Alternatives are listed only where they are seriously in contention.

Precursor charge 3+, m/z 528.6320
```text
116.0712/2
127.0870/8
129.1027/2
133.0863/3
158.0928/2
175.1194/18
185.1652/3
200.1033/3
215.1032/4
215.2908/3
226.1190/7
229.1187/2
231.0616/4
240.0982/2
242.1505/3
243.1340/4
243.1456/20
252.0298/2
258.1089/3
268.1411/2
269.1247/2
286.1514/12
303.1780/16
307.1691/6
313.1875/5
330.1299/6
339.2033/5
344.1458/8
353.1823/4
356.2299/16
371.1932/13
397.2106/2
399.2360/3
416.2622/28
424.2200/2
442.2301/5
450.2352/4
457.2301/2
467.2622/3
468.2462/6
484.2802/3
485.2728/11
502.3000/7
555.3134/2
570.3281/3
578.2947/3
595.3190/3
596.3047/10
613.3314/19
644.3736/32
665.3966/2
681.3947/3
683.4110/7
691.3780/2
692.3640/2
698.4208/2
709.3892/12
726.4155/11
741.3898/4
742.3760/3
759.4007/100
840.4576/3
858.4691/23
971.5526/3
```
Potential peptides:
- AK[Carbamyl]LEQLVDDLIQR [75%]
- [Carbamyl]-AKLEQLVDDLIQR [15%]
Annotated peaks for the first candidate: 759.4007 [y6] | 644.3736 [y5] | 416.2622 [y3] | 858.4691 [y7] | 243.1456 [b2] | 613.3314 [b5] | 175.1194 [y1] | 303.1780 [y2] | 356.2299 [b3] | 371.1932 [internal LEQ] | 709.3892 [b6-17] | 286.1514 [y2-17] | 726.4155 [b6] | 485.2728 [b4] | 596.3047 [b5-17] | 344.1458 [internal DDL] | 226.1190 [b2-17] | 307.1691 [b5^2] | 330.1299 [internal VDD] | 468.2462 [b4-17] | 339.2033 [b3-17] | 243.1340 [internal LE] | 741.3898 [y6-18] | 215.1032 [internal VD] | 353.1823 [internal LEQ-18] | 231.0616 [internal DD] | 242.1505 [internal QL] | 742.3760 [y6-17] | 467.2622 [b4-18] | 840.4576 [y7-18] | 484.2802 [internal LEQL] | 258.1089 [internal EQ] | 595.3190 [b5-18] | 971.5526 [y8] | 399.2360 [y3-17] | 457.2301 [internal DDLI] | 158.0928 [y1-17] | 229.1187 [internal DL] | 240.0982 [internal EQ-18] | 698.4208 [a6]

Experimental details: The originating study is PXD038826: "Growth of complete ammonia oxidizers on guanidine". The sample was obtained from Candidatus Nitrospira inopinata. Proteins were cut into peptides with trypsin. Run on Q Exactive HF, fragmented with HCD.